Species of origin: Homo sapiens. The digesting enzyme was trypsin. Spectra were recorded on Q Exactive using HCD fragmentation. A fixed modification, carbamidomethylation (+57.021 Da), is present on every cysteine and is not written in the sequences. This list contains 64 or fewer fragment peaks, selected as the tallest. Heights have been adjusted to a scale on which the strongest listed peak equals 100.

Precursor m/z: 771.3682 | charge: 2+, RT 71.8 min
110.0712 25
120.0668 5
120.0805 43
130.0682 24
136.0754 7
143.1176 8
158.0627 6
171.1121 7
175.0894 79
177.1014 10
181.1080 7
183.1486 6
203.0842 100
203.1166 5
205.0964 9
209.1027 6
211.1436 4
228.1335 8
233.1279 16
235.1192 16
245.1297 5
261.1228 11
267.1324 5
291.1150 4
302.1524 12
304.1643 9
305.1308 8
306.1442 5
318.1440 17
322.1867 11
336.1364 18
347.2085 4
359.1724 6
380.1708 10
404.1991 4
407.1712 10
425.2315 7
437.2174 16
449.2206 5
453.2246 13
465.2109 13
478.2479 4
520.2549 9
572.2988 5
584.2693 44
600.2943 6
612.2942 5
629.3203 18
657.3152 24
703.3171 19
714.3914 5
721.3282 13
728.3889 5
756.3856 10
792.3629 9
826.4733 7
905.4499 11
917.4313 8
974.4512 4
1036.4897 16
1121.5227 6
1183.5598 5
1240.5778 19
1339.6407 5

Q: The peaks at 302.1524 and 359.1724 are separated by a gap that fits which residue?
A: With a residue mass of 57.0215, glycine (G) matches the gap of 57.0200.

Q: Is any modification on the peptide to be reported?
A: No, there is none to report.

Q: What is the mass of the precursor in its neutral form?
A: By the relation M = (m/z − 1.00728) × 2, M is 1540.722 Da.

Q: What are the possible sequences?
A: MAVGFMLAHPYGFT, very high

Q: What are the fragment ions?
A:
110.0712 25 immonium H
120.0668 5 y1
120.0805 43 immonium F
130.0682 24 unassigned
136.0754 7 immonium Y
143.1176 8 internal AV-CO
158.0627 6 unassigned
171.1121 7 internal AV
175.0894 79 a2
177.1014 10 internal GF-CO
181.1080 7 internal AH-CO
183.1486 6 unassigned
203.0842 100 b2
203.1166 5 unassigned
205.0964 9 internal GF
209.1027 6 internal AH
211.1436 4 unassigned
228.1335 8 internal AVG
233.1279 16 internal PY-CO
235.1192 16 internal HP
245.1297 5 internal ML
261.1228 11 internal PY
267.1324 5 y2
291.1150 4 unassigned
302.1524 12 b3
304.1643 9 internal VGF
305.1308 8 unassigned
306.1442 5 y3-H2O
318.1440 17 internal PYG
322.1867 11 internal LAH
336.1364 18 internal GFM
347.2085 4 unassigned
359.1724 6 b4
380.1708 10 unassigned
404.1991 4 unassigned
407.1712 10 unassigned
425.2315 7 unassigned
437.2174 16 unassigned
449.2206 5 internal GFML
453.2246 13 y8++
465.2109 13 internal PYGF
478.2479 4 unassigned
520.2549 9 unassigned
572.2988 5 unassigned
584.2693 44 y5
600.2943 6 unassigned
612.2942 5 unassigned
629.3203 18 unassigned
657.3152 24 unassigned
703.3171 19 y6-H2O
714.3914 5 unassigned
721.3282 13 y6
728.3889 5 unassigned
756.3856 10 unassigned
792.3629 9 y7
826.4733 7 unassigned
905.4499 11 y8
917.4313 8 unassigned
974.4512 4 unassigned
1036.4897 16 y9
1121.5227 6 unassigned
1183.5598 5 y10
1240.5778 19 y11
1339.6407 5 y12

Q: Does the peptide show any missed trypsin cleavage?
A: None present.

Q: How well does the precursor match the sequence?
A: The calculated m/z comes out at 771.3676, for an error of +0.8 ppm.